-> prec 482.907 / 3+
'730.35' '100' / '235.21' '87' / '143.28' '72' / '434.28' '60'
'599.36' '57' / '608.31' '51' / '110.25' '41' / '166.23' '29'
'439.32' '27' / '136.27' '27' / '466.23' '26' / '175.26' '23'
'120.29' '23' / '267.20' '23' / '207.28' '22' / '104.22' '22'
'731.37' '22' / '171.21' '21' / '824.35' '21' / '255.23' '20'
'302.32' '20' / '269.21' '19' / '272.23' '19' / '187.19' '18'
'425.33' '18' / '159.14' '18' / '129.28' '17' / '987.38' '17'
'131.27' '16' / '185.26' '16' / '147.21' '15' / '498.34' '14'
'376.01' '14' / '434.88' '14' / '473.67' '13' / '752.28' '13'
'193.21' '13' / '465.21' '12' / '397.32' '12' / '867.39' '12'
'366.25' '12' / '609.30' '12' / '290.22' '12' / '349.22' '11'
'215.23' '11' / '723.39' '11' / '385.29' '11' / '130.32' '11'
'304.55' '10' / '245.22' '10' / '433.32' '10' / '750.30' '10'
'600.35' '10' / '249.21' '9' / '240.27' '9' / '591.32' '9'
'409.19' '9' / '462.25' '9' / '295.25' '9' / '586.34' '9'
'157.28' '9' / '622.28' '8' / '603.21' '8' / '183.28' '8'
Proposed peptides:
  AVSAMYTDPNHLK | 0.99
PTMs: none
Chemical formula: C63H99N17O20S
Calculated mass: 1445.6973 Da
Share of listed intensity explained: 23%
Cleavages seen: 7 of 12
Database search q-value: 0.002
Neutral mass: 1445.699 Da
Stretches of unproven order: A1-V2, S3-M5, P9-N10, H11-L12
Assignments:
m/z 143.28: a2
m/z 608.31: y5
m/z 110.25: imm H
m/z 104.22: imm M
m/z 171.21: b2
m/z 824.35: y7
m/z 987.38: y8
m/z 147.21: y1
m/z 397.32: y3
m/z 609.30: y5 M+1
m/z 723.39: y6
m/z 591.32: y5-NH3

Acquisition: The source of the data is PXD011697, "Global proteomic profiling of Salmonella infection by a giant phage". Taxon: Salmonella phage SPN3US. The proteins underwent trypsin digestion. Analysis was carried out on Orbitrap Fusion Lumos. Expect fragment mass errors of up to 0.5 m/z.